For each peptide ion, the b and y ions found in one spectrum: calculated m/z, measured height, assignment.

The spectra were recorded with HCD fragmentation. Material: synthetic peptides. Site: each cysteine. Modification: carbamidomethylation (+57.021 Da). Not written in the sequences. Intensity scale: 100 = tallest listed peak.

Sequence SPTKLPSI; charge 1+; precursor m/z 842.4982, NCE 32
  (185.092 13) b2
  (286.140 8) b3
  (316.187 12) y3
  (414.235 39) b4
  (429.271 5) y4
  (527.319 100) b5
  (557.366 5) y5

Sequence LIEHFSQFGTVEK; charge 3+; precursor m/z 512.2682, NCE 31
  (147.113 41) y1
  (227.175 42) b2
  (276.155 31) y2
  (340.684 9) y6^2
  (364.192 7) b6^2
  (375.224 21) y3
  (476.271 17) y4
  (493.277 17) b4
  (533.293 100) y5
  (590.293 47) y10^2
  (640.345 13) b5
  (654.815 63) y11^2
  (680.361 81) y6
  (711.357 76) y12^2
  (727.377 19) b6
  (808.420 10) y7
  (855.436 33) b7
  (895.452 22) y8
  (1042.520 30) y9

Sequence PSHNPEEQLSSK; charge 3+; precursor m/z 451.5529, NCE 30
  (147.113 19) y1
  (161.579 2) b3^2
  (185.092 3) b2
  (217.634 1) y4^2
  (218.601 39) b4^2
  (234.145 27) y2
  (267.127 19) b5^2
  (281.663 2) y5^2
  (321.177 63) y3
  (322.151 23) b3
  (331.648 59) b6^2
  (346.185 1) y6^2
  (396.170 26) b7^2
  (434.261 49) y4
  (436.194 100) b4
  (459.232 73) y8^2
  (460.199 20) b8^2
  (516.741 3) b9^2
  (533.247 4) b5
  (560.257 1) b10^2
  (562.320 31) y5
  (584.783 3) y10^2
  (628.299 14) y11^2
  (662.289 13) b6
  (691.362 84) y6
  (791.332 11) b7
  (820.405 18) y7
  (917.457 20) y8
  (919.390 8) b8
  (1031.500 4) y9
  (1032.474 3) b9

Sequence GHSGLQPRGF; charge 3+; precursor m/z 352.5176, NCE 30
  (166.086 10) y1
  (195.088 21) b2
  (238.634 6) y4^2
  (282.120 8) b3
  (339.141 27) b4
  (379.209 7) y3
  (452.225 28) b5
  (476.262 100) y4
  (604.320 4) y5

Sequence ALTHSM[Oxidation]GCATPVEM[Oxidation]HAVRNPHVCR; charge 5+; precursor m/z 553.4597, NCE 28
  (185.128 6) b2
  (286.176 1) b3
  (329.155 1) b6^2
  (334.668 1) y5^2
  (357.666 1) b7^2
  (391.690 2) y6^2
  (423.235 1) b4
  (434.218 1) y3
  (437.681 5) b8^2
  (464.896 2) y11^3
  (469.741 1) y7^2
  (473.199 4) b9^2
  (507.910 2) y12^3
  (519.275 2) y8^2
  (523.723 6) b10^2
  (540.933 5) y13^3
  (554.793 3) y9^2
  (573.284 100) y14^3
  (606.967 18) y15^3
  (623.323 3) y10^2
  (630.646 4) y16^3
  (657.302 2) b6
  (668.330 2) y5
  (696.840 2) y11^2
  (702.996 1) y18^3
  (714.324 3) b7
  (781.019 1) y20^3
  (782.373 3) y6
  (810.896 3) y13^2
  (859.422 11) y14^2
  (874.355 3) b8
  (909.946 1) y15^2
  (945.392 4) b9
  (1046.439 1) b10

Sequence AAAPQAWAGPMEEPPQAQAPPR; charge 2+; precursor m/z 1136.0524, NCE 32
  (175.119 5) y1
  (272.172 3) y2
  (369.224 52) y3
  (439.230 12) b5
  (440.262 12) y4
  (510.267 27) b6
  (568.320 6) y5
  (639.357 5) y6
  (696.346 30) b7
  (767.383 18) b8
  (864.469 5) y8
  (961.521 100) y9
  (1029.497 5) y19^2
  (1090.564 22) y10
  (1219.607 4) y11
  (1447.700 38) y13
  (1504.721 58) y14
  (1575.758 40) y15
  (1761.838 5) y16

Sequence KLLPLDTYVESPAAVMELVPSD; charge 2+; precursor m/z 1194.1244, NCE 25
  (221.077 2) y2
  (242.186 1) b2
  (318.130 100) y3
  (355.270 6) b3
  (417.198 10) y4
  (530.282 1) y5
  (565.407 1) b5
  (659.325 1) y6
  (678.874 1) b12^2
  (680.434 2) b6
  (714.393 1) b13^2
  (749.911 7) b14^2
  (781.482 1) b7
  (790.365 2) y7
  (799.445 17) b15^2
  (864.966 10) b16^2
  (929.487 47) b17^2
  (944.545 3) b8
  (986.029 41) b18^2
  (1035.563 29) b19^2
  (1043.614 4) b9
  (1084.090 1) b20^2
  (1128.561 2) y11
  (1172.656 4) b10
  (1215.593 1) y12
  (1259.688 4) b11
  (1427.778 1) b13
  (1498.815 1) b14
  (1597.884 1) b15

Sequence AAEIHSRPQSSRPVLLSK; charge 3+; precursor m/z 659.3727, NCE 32
  (143.081 44) b2
  (147.113 50) y1
  (234.145 37) y2
  (272.124 53) b3
  (522.267 16) b5
  (727.926 54) y13^2
  (796.455 100) y14^2
  (815.445 26) b15^2
  (852.997 43) y15^2
  (871.987 39) b16^2
  (915.503 19) b17^2
  (917.518 48) y16^2

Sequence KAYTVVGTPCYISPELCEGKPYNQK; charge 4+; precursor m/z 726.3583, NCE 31
  (147.113 6) y1
  (200.139 2) b2
  (275.171 6) y2
  (331.697 3) b6^2
  (360.208 3) b7^2
  (363.203 7) b3
  (389.214 10) y3
  (389.216 10) y6^2
  (410.732 5) b8^2
  (417.727 2) y7^2
  (459.258 3) b9^2
  (464.250 5) b4
  (482.248 2) y8^2
  (488.238 13) y12^3
  (517.249 5) y13^3
  (539.273 2) b10^2
  (562.264 6) y9^2
  (563.319 25) b5
  (618.806 15) y10^2
  (649.330 54) y5
  (662.387 24) b6
  (683.327 9) y11^2
  (694.992 50) y17^3
  (719.409 20) b7
  (731.853 89) y12^2
  (775.369 100) y13^2
  (777.425 5) y6
  (820.456 45) b8
  (831.911 33) y14^2
  (833.911 2) b15^2
  (834.447 15) y7
  (913.443 26) y15^2
  (963.489 10) y8
  (993.458 9) y16^2
  (1041.985 12) y17^2
  (1077.540 11) b10
  (1123.520 15) y9
  (1236.604 7) y10
  (1240.603 8) b11
  (1365.647 3) y11
  (1462.699 8) y12
  (1549.732 6) y13

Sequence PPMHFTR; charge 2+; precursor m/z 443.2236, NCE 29
  (175.119 15) y1
  (195.113 5) b2
  (276.167 4) y2
  (280.651 32) y4^2
  (326.153 1) b3
  (346.171 12) y5^2
  (394.697 100) y6^2
  (423.235 19) y3
  (463.212 1) b4
  (560.294 46) y4
  (691.334 35) y5
  (711.328 1) b6
  (788.387 95) y6

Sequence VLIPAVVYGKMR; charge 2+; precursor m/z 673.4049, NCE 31
  (175.119 11) y1
  (213.160 61) b2
  (326.244 7) b3
  (426.742 4) y7^2
  (462.260 3) y8^2
  (491.276 8) y4
  (510.787 100) y9^2
  (567.329 17) y10^2
  (654.339 14) y5
  (753.408 15) y6
  (852.476 10) y7
  (923.513 6) y8
  (1020.566 86) y9
  (1133.650 8) y10